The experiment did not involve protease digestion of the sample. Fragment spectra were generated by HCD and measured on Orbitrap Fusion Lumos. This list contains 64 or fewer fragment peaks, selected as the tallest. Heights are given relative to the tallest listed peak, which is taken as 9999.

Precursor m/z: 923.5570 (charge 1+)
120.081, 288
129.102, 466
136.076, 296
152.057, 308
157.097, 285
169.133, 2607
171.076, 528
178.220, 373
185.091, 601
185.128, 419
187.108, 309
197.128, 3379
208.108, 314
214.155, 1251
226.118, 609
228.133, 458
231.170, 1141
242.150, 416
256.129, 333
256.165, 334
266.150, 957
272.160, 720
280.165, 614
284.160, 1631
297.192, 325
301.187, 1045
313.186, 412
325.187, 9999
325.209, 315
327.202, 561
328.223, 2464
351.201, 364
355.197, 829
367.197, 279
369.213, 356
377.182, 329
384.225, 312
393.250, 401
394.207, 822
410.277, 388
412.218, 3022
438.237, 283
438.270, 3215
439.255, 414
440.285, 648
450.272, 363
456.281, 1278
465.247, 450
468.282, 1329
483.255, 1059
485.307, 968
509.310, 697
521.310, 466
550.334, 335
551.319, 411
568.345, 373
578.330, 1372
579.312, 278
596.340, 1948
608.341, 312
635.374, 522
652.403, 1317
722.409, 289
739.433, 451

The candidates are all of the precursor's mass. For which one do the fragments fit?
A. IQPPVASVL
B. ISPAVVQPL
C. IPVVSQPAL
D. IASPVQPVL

D, that is, IASPVQPVL. Matched b and y fragment ions: 2 for A, 3 for B, 0 for C and 10 for D.

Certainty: firm, 99%
Ions assigned: 231.170 y(2)+, 328.223 y(3)+, 456.281 y(4)+, 652.403 y(6)+, 739.433 y(7)+, 185.128 b(2)+, 272.160 b(3)+, 369.213 b(4)+, 468.282 b(5)+, 596.340 b(6)+, 438.270 y(4)-H2O+, 439.255 y(4)-NH3+, 635.374 y(6)-NH3+, 722.409 y(7)-NH3+, 351.201 b(4)-H2O+, 450.272 b(5)-H2O+, 578.330 b(6)-H2O+, 579.312 b(6)-NH3+, 440.285 a(5)+, 568.345 a(6)+, 256.129 int. ASP, 266.150 int. SPV-H2O, 284.160 int. SPV, 325.187 int. PVQ, 355.197 int. ASPV, 412.218 int. SPVQ, 521.310 int. PVQPV